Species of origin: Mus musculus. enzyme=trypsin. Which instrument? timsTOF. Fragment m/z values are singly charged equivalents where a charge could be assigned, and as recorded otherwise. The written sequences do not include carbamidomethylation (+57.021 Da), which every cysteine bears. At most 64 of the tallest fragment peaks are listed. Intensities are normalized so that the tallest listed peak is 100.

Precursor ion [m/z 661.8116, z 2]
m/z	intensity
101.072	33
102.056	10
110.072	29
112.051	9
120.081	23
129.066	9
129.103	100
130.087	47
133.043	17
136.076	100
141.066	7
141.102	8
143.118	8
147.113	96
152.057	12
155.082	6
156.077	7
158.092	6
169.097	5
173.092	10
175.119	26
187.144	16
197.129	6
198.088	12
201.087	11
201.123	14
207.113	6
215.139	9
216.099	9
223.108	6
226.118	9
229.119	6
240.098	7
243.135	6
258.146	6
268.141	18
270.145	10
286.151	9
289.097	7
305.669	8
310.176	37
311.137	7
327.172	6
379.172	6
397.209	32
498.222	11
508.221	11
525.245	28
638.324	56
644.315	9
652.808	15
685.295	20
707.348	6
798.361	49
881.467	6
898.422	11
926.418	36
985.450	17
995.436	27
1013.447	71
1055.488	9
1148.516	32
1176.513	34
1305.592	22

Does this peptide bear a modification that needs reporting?
Yes. To be listed: cyclisation to pyroglutamate on the N-terminus.

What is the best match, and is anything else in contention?
[Gln->pyro-Glu]-QRQEICQSYK (prob. 99%)

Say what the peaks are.
101.072,Q immonium
102.056,E immonium
129.103,y1-18
130.087,y1-17
133.043,C(cam) immonium
136.076,Y immonium
147.113,y1
198.088,int QS-18
215.139,int EI-28
216.099,int QS
243.135,int EI
268.141,b2
289.097,int CQ
310.176,y2
379.172,b3-17
397.209,y3
498.222,b8-18^2
508.221,b4-17
525.245,b4
638.324,b5
652.808,p-18^2
685.295,y5
798.361,b6
898.422,a7
926.418,b7
985.450,a8
995.436,b8-18
1013.447,b8
1055.488,y8
1148.516,a9
1176.513,b9

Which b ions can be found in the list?
b2, b4, b5, b6, b7, b8 and b9.

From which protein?
Annexin (Anxa6, Q99JX6), residues 54 to 63.

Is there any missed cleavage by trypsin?
It contains 1, located after R2.